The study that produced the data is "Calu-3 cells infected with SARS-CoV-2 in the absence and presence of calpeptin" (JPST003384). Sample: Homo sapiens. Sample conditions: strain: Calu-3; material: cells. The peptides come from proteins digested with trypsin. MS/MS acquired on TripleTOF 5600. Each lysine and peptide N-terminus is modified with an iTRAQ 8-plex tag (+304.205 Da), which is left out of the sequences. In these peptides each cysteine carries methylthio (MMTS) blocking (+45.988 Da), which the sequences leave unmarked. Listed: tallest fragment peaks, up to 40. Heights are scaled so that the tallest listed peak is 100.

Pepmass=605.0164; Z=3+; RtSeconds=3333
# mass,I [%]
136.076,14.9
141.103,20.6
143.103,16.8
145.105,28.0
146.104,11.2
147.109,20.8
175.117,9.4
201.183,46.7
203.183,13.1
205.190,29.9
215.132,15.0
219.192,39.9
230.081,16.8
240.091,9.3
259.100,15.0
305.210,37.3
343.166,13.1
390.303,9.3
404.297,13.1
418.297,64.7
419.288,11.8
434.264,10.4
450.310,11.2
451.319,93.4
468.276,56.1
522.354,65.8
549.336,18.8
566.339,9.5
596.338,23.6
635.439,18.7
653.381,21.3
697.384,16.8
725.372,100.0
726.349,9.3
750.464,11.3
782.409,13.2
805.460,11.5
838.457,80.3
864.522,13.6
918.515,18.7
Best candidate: LMQQLLESDK (99%)
Monoisotopic mass: 1812.0276 Da; Precursor error: -0.2 ppm; Share of listed intensity explained: 26%; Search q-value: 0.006; Source protein: Stalled ribosome sensor GCN1 (GCN1, Q92616); Location: 1381-1390; Organism: Homo sapiens; Observed mass: 1812.027 Da; Residues the ladder does not order: none
Interpreted peaks: 451.319: y(1); 418.297: b(1); 305.210: intact tag; 653.381: y(3); 549.336: b(2); 782.409: y(4); 805.460: b(4); 566.339: y(2); 390.303: a(1)